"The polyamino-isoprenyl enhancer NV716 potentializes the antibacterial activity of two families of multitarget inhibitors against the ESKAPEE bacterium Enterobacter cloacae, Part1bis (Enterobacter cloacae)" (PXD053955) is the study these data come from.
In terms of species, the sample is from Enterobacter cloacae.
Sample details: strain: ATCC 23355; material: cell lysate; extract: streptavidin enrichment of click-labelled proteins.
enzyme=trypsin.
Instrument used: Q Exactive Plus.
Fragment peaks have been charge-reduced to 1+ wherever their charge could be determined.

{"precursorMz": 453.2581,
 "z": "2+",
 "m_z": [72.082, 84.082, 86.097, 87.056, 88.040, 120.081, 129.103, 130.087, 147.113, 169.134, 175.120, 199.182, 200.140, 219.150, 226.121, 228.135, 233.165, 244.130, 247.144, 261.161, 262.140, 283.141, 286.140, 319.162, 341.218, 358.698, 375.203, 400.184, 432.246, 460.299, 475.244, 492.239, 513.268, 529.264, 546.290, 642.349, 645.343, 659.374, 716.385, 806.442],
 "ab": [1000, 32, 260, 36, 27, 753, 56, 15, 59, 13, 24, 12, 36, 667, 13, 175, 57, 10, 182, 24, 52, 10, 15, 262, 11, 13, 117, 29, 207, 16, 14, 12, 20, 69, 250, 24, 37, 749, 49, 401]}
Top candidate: VFLNIGDK
Confidence: 0.99
Close rivals: none
Molecular formula: C42H68N10O12
Precursor error: -0.2 ppm
Intensity explained: 96%
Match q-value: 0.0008
Measured neutral mass: 904.502 Da
Order not fixed by the main ion series: none
Fragment assignments: y1 147.113, y2 262.140, y3 319.162, y4 432.246, y5 546.290, y6 659.374, y7 806.442, b2 247.144, y1-H2O 129.103, y1-NH3 130.087, y2-H2O 244.130, y5-NH3 529.264, y6-NH3 642.349, a2 219.150, internal LN-CO 200.140, internal LN 228.135, internal FL-CO 233.165, internal FL 261.161, internal IGD 286.140, internal LNI 341.218, internal FLN 375.203, internal NIGD 400.184, immonium V 72.082, immonium K-NH3 84.082, immonium L/I 86.097, immonium N 87.056, immonium D 88.040, immonium F 120.081